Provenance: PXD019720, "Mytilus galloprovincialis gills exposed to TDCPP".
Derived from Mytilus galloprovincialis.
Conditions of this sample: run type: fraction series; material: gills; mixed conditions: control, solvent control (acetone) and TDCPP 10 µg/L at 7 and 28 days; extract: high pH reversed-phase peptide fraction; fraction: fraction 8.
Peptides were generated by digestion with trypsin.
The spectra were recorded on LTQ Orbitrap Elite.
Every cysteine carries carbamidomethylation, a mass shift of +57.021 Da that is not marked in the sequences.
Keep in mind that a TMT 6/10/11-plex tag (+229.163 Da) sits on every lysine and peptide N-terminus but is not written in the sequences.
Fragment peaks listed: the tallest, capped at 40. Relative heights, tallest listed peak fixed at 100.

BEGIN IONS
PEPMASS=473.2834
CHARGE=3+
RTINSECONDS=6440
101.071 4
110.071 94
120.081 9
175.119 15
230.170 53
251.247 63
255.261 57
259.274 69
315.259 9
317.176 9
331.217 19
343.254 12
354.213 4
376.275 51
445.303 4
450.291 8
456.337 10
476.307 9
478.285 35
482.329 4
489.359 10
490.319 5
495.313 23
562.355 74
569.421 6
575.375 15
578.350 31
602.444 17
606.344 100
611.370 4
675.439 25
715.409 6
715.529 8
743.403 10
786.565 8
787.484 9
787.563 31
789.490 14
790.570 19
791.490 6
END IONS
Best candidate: TFQHLWK
Probability: 99%
PTMs: only the fixed ones; Formula: C63[13C]8H106N14[15N]2O14; Calculated mass: 1416.8284 Da; Precursor mass error: +0.0 ppm; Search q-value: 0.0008; Protein match: Multifunctional fusion protein (MGAL_10B087432, A0A8B6HF71); Residues: 298-304; Species: Mytilus galloprovincialis; Residues whose order the peaks leave open: none
Fragment ions:
b3	606.344
imm. H	110.071
y2	562.355
tag ion	230.170
y1	376.275
b2	478.285
a3	578.350
y3	675.439
b1	331.217
b4	743.403
imm. F	120.081
a2	450.291
a4	715.409
imm. Q	101.071